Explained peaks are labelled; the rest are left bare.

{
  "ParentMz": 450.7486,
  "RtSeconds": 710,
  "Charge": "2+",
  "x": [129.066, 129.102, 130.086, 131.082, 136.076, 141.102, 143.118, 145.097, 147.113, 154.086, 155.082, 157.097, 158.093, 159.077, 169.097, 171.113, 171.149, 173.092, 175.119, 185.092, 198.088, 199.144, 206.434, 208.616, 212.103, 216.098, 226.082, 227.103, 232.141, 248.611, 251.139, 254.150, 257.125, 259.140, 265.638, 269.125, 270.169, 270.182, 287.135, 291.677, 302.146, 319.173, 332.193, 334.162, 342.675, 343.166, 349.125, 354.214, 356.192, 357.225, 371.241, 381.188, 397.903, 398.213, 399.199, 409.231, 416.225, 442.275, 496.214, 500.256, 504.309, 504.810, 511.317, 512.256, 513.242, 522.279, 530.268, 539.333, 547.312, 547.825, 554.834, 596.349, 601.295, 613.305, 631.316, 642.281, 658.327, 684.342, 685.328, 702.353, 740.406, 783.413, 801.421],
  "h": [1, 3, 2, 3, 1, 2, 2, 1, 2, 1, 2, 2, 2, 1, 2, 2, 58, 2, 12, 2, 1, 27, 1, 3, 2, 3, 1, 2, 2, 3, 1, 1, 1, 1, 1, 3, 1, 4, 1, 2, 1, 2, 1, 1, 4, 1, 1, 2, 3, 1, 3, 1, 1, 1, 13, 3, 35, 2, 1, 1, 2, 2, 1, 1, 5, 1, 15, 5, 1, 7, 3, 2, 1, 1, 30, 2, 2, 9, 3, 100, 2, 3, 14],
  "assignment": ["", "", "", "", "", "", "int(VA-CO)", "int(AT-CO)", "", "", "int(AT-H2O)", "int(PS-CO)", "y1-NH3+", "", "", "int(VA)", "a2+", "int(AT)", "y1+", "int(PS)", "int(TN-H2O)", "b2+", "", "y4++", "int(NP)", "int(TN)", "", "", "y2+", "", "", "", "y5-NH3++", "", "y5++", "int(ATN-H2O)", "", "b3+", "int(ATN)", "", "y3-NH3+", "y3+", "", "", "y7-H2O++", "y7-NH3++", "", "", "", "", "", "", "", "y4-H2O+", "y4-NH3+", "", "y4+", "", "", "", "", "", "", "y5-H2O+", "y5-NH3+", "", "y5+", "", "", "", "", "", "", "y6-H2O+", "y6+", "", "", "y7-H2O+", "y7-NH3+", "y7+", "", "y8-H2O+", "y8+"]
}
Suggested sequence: VVATNPSGR
Estimated probability: 99%
Other candidates: none found
Intensity explained: 81%; Bonds covered: 8 of 8; Protein: Protein polybromo-1 (PBRM1, Q86U86); Neutral mass: 899.483 Da

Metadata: The sample derives from Homo sapiens. Sample conditions: clinical group: histologically normal; time: adult; material: CD4+ T cells; extract: basic reversed-phase peptide fractionation; method: basic reversed-phase fractionation, LTQ Orbitrap Elite; fraction: 19. The technique used to fragment the peptides was HCD.